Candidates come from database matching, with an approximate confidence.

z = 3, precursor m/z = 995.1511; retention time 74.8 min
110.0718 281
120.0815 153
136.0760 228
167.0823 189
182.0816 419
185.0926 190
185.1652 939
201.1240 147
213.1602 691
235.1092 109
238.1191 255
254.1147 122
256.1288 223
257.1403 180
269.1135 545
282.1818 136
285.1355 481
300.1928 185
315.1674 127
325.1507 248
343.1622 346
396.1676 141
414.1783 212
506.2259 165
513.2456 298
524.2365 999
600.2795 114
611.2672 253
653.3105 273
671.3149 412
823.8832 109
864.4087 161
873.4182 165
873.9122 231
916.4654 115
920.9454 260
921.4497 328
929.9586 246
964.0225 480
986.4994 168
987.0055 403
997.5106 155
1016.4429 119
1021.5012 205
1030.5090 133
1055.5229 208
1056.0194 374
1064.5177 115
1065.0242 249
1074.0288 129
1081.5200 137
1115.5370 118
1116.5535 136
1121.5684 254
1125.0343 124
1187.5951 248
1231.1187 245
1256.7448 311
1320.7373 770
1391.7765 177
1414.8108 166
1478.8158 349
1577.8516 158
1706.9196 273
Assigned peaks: 110.0718 [imm H] | 120.0815 [imm F] | 136.0760 [imm Y] | 182.0816 [y1+] | 185.1652 [a2+] | 213.1602 [b2+] | 238.1191 [int(PSA-H2O)] | 256.1288 [int(PSA)] | 269.1135 [y2+] | 282.1818 [b3-H2O+] | 300.1928 [b3+] | 315.1674 [int(SIN)] | 343.1622 [int(SPSA)] | 396.1676 [int(HFE-H2O)] | 414.1783 [int(HFE)] | 506.2259 [y5-H2O+] | 524.2365 [y5+] | 611.2672 [y6+] | 864.4087 [b16-H2O++] | 873.4182 [b16++] | 873.9122 [b16++ 13C] | 920.9454 [b17-H2O++] | 921.4497 [b17-H2O++ 13C] | 929.9586 [b17++] | 986.4994 [b18++] | 1064.5177 [b20-H2O++] | 1065.0242 [b20-H2O++ 13C]
Proposed peptides:
1. VLSFSSVSDVHSHFESLISSINSPSASY: probable, 90%
Theoretical neutral mass: 2982.4247 Da
Precursor error: +2.3 ppm
Explained intensity: 49%
Protein match: Leukocyte elastase inhibitor isoform X1 (serpinb1, A0AC58I2K6)
Species: Danio rerio
Neutral mass: 2982.431 Da
Peptide ends: one end was not made by the enzyme
Residues whose order the peaks leave open: V1-L2, F4-S16, S19-N22, P24-A26

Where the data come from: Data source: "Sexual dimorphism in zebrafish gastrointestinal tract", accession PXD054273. Sample from Danio rerio. Sample details: material: gastrointestinal tract. Proteins were proteolysed with trypsin. Fragmentation: HCD; instrument: Q Exactive HF.